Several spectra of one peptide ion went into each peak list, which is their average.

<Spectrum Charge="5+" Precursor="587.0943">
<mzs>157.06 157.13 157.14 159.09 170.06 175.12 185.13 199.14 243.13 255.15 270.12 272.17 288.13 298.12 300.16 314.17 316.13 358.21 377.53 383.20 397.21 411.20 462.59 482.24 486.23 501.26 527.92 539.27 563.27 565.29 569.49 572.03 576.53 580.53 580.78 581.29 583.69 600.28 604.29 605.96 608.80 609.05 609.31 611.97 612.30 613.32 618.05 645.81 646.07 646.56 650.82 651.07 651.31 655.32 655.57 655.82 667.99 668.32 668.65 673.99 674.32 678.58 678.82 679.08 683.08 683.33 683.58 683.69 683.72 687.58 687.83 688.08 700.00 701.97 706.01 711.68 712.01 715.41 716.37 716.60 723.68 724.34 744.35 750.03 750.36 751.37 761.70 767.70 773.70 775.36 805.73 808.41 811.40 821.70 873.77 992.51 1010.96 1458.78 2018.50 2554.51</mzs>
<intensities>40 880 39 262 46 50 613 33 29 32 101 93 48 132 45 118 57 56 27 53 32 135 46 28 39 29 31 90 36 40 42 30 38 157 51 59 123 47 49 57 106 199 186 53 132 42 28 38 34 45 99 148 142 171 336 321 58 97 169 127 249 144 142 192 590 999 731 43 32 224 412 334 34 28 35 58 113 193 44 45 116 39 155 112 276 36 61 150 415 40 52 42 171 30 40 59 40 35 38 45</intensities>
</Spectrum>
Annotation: 175.12 = y1 | 715.41 = y6 | 358.21 = y6^2+ | 992.51 = y8 | 565.29 = y9^2+ | 611.97 = y14^3+ | 673.99 = y15^3+ | 711.68 = y16^3+ | 750.03 = y17^3+ | 773.70 = y18^3+ | 811.40 = y19^3+ | 185.13 = b2 | 314.17 = b3 | 482.24 = b4-H2O | 157.13 = a2 | 583.69 = p-NH3^5+ | 300.16 = LAD internal | 486.23 = WLAD internal | 159.09 = imm W | 674.32 = y15^3+ isotope | 712.01 = y16^3+ isotope | 750.36 = y17^3+ isotope
Rank 1: ALEWLADIWW[Oxidation]DDK[Oxidation]KHYNPSLKDR
Match confidence: 0.45
Could also be: ALEWLADIW[Oxidation]WDDK[Oxidation]KHYNPSLKDR, 0.45
The peaks do not settle the modification site.

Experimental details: Fragmentation by HCD.